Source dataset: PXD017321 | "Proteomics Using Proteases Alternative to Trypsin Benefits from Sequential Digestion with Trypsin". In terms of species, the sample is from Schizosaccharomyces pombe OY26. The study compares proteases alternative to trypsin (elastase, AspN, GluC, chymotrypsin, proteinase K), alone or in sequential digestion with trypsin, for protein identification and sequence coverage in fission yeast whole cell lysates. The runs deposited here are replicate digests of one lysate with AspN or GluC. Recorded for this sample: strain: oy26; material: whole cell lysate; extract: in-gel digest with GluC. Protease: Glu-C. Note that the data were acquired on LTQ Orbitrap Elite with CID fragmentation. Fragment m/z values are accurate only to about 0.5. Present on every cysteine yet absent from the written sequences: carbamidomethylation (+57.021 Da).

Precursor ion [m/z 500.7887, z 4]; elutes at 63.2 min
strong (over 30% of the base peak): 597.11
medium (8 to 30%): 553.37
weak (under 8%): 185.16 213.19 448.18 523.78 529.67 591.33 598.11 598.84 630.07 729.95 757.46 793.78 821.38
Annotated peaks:
| m/z | ion |
|---|---|
| 529.67 | y15 3+ |
| 553.37 | y16 3+ +A |
| 597.11 | y17 3+ +M |
| 630.07 | y18 3+ +V |
| 213.19 | b2 +LV |
| 185.16 | a2 |
First choice: LVMAQANVSRAKAVTALKE, 60%; something else, 40%
Neutral mass: 1999.126 Da